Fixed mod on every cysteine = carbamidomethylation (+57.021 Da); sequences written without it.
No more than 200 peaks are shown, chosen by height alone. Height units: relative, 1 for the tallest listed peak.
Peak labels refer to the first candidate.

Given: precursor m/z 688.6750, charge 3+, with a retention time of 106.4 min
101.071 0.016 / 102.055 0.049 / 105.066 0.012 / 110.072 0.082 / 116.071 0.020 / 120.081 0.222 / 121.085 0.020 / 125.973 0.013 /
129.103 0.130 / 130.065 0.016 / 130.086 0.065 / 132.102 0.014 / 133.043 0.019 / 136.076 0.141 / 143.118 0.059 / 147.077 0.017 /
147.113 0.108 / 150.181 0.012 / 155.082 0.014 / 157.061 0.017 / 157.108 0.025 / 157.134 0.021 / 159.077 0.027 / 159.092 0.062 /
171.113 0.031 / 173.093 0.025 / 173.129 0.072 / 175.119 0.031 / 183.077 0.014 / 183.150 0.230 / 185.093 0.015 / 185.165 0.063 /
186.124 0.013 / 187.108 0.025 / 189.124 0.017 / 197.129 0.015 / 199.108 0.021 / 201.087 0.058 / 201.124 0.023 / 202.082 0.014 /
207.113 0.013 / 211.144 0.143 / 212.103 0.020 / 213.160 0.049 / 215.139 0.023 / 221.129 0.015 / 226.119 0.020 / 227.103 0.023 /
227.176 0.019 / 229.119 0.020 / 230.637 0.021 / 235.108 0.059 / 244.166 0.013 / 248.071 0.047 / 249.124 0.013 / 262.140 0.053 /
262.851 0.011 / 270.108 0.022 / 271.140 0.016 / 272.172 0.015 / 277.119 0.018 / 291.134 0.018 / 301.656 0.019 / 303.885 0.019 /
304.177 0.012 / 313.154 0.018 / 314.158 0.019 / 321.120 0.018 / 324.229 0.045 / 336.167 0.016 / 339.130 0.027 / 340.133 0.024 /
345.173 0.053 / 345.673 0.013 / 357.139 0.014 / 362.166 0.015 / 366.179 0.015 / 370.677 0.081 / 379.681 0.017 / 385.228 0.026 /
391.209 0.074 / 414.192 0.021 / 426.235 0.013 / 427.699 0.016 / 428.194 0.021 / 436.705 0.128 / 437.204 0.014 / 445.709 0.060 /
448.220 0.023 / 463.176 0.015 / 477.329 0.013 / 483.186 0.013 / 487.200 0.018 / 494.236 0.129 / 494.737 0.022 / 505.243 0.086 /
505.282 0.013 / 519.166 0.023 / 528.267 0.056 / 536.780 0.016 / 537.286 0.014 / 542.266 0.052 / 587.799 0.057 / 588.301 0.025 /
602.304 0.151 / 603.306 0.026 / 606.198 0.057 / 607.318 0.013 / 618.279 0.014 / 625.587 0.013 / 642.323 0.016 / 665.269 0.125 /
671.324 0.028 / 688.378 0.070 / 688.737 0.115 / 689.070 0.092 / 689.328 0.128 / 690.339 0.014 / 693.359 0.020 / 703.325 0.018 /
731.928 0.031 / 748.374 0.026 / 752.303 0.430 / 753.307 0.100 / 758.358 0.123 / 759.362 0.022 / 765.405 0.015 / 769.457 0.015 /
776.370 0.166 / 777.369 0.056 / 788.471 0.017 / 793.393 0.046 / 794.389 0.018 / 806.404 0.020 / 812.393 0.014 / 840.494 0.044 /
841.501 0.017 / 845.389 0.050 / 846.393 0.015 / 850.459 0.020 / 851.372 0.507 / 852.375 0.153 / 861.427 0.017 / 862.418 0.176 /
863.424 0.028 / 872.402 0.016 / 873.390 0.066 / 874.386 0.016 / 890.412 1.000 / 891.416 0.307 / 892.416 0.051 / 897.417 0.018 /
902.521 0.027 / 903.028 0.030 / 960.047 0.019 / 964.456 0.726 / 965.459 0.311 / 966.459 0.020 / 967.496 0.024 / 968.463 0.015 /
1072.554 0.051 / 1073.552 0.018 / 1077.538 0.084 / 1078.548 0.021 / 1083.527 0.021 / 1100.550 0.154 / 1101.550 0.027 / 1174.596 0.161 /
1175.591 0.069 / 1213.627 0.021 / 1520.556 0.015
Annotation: y1 at 147.113 | y2 at 262.140 | y3 at 448.220 | y4 at 505.243 | y5 at 665.269 | y6 at 752.303 | y7 at 851.372 | y8 at 964.456 | y9 at 1077.538 | y10 at 1174.596 | y10++ at 587.799 | b2 at 304.177 | b3 at 391.209 | b5 at 602.304 | b5++ at 301.656 | b6++ at 345.173 | b7 at 776.370 | b8 at 890.412 | b8++ at 445.709 | b9++ at 494.236 | b10 at 1100.550 | b11 at 1213.627 | b11++ at 607.318 | y1-H2O at 129.103 | y1-NH3 at 130.086 | b6-H2O at 671.324 | b6-H2O++ at 336.167 | b7-H2O at 758.358 | b7-H2O++ at 379.681 | b8-H2O at 872.402 | b8-NH3 at 873.390 | b8-H2O++ at 436.705 | b10-NH3 at 1083.527 | b10-NH3++ at 542.266 | a7 at 748.374 | a8 at 862.418 | a10 at 1072.554 | int. PI-CO at 183.150 | int. SP at 185.093 | int. IV-CO at 185.165 | int. VS at 187.108 | int. NS at 202.082 | int. FS-CO at 207.113 | int. PI at 211.144 | int. PN at 212.103 | int. IV at 213.160 | int. II at 227.176 | int. FS at 235.108 | int. SC at 248.071 | int. PII at 324.229 | int. CGWD at 519.166 | imm F at 120.081 | imm C(cam) at 133.043 | imm W at 159.092 | imm F iso1 at 121.085 | b6++ iso1 at 345.673 | b8-H2O++ iso1 at 437.204 | b9++ iso1 at 494.737 | y10++ iso1 at 588.301 | b5 iso1 at 603.306 | y6 iso1 at 753.307 | b7-H2O iso1 at 759.362 | b7 iso1 at 777.369 | y7 iso1 at 852.375 | a8 iso1 at 863.424 | b8-NH3 iso1 at 874.386 | b8 iso1 at 891.416 | b8 iso2 at 892.416 | y8 iso1 at 965.459 | y8 iso2 at 966.459 | a10 iso1 at 1073.552 | y9 iso1 at 1078.548 | b10 iso1 at 1101.550 | y10 iso1 at 1175.591
Top hit: RFSPNSSNPIIVSCGWDK (confidence 0.99)
Mods: only the fixed ones | Precursor mass error: +6.6 ppm | Cleavages seen: 15 of 17 | Protein match: Small ribosomal subunit protein RACK1 (RACK1, P63244) | Residues: 155-172

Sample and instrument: The sample material stems from Homo sapiens. The spectra were recorded with HCD fragmentation.